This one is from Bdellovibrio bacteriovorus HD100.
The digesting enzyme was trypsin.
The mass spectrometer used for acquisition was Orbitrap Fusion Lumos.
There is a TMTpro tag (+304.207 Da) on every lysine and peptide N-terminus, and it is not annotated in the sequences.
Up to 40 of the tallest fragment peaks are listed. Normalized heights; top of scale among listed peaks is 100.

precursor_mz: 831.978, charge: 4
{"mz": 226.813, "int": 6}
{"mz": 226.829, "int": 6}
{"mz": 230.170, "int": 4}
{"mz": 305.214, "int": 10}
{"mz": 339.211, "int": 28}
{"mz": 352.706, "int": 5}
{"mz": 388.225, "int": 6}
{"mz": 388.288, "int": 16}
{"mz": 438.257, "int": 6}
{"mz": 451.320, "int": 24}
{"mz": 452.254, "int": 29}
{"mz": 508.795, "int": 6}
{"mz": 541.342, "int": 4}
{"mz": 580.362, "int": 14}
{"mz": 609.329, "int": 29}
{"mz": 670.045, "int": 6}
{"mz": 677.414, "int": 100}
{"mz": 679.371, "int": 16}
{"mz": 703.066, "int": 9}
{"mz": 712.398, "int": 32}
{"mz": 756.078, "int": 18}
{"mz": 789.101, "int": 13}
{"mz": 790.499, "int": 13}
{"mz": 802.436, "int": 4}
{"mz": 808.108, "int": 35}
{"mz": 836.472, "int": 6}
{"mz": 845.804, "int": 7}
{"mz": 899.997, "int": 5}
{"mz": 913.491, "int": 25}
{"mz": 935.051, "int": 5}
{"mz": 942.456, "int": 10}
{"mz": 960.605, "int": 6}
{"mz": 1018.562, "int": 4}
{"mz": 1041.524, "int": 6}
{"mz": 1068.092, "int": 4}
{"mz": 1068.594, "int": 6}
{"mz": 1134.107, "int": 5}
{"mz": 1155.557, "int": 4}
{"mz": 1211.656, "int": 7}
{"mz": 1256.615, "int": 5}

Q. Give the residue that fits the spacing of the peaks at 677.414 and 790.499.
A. That is a gap of 113.085, so it matches leucine or isoleucine (L/I) (residue mass 113.084).

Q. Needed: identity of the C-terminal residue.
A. K (lysine).

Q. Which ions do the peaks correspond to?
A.
451.320 → y1 +K
580.362 → y2 +E
677.414 → y3 +P
339.211 → y3^2
790.499 → y4 +L
960.605 → y6 +GI
942.456 → b5
1041.524 → b6 +V
1155.557 → b7 +N
1256.615 → b8 +T
913.491 → b10^2 +HK
609.329 → b10^3
1018.562 → b12^2 +PL
679.371 → b12^3
1068.092 → b13^2 +V
712.398 → b13^3
756.078 → b14^3 +M
789.101 → b15^3 +V
1211.656 → b16^2 +G
808.108 → b16^3
845.804 → b17^3 +I
305.214 → intact tag
1068.594 → b13^2 iso1

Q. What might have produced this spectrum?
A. EMETFVNTHKPLVMVGILPEK
Posterior probability: 0.99

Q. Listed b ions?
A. b5, b6, b7, b8, b10, b12, b13, b14, b15, b16 and b17.